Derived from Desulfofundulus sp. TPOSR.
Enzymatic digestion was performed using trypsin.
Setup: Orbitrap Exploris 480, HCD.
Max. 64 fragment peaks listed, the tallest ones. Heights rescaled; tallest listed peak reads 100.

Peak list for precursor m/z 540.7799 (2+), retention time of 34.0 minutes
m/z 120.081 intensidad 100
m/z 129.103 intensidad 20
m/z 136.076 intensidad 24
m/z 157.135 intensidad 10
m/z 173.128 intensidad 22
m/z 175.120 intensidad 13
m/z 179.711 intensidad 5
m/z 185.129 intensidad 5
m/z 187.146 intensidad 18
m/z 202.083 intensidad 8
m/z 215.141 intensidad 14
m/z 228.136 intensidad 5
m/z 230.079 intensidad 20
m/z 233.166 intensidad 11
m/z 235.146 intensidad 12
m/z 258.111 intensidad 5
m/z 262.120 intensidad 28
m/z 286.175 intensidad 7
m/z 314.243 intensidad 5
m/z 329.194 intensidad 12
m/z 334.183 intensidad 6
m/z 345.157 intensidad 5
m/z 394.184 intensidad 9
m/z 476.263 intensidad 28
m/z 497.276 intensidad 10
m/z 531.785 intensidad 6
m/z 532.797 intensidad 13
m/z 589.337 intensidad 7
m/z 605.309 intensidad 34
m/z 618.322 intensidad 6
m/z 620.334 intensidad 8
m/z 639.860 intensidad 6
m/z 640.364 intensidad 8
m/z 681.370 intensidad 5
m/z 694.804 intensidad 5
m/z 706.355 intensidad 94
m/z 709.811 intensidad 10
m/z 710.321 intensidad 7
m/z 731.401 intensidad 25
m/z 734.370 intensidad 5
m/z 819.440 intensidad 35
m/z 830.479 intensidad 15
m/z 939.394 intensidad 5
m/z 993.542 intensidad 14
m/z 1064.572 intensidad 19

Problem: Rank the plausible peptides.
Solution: GGFLTEFGPR, near certain, 99%

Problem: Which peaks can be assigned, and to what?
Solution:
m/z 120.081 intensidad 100 [immonium F]
m/z 129.103 intensidad 20 [unknown]
m/z 136.076 intensidad 24 [unknown]
m/z 157.135 intensidad 10 [unknown]
m/z 173.128 intensidad 22 [unknown]
m/z 175.120 intensidad 13 [y1]
m/z 179.711 intensidad 5 [unknown]
m/z 185.129 intensidad 5 [unknown]
m/z 187.146 intensidad 18 [internal LT-CO]
m/z 202.083 intensidad 8 [unknown]
m/z 215.141 intensidad 14 [internal LT]
m/z 228.136 intensidad 5 [unknown]
m/z 230.079 intensidad 20 [unknown]
m/z 233.166 intensidad 11 [unknown]
m/z 235.146 intensidad 12 [unknown]
m/z 258.111 intensidad 5 [unknown]
m/z 262.120 intensidad 28 [b3]
m/z 286.175 intensidad 7 [unknown]
m/z 314.243 intensidad 5 [unknown]
m/z 329.194 intensidad 12 [y3]
m/z 334.183 intensidad 6 [unknown]
m/z 345.157 intensidad 5 [unknown]
m/z 394.184 intensidad 9 [unknown]
m/z 476.263 intensidad 28 [y4]
m/z 497.276 intensidad 10 [unknown]
m/z 531.785 intensidad 6 [unknown]
m/z 532.797 intensidad 13 [unknown]
m/z 589.337 intensidad 7 [unknown]
m/z 605.309 intensidad 34 [y5]
m/z 618.322 intensidad 6 [unknown]
m/z 620.334 intensidad 8 [unknown]
m/z 639.860 intensidad 6 [unknown]
m/z 640.364 intensidad 8 [unknown]
m/z 681.370 intensidad 5 [unknown]
m/z 694.804 intensidad 5 [unknown]
m/z 706.355 intensidad 94 [y6]
m/z 709.811 intensidad 10 [unknown]
m/z 710.321 intensidad 7 [unknown]
m/z 731.401 intensidad 25 [unknown]
m/z 734.370 intensidad 5 [unknown]
m/z 819.440 intensidad 35 [y7]
m/z 830.479 intensidad 15 [unknown]
m/z 939.394 intensidad 5 [unknown]
m/z 993.542 intensidad 14 [unknown]
m/z 1064.572 intensidad 19 [unknown]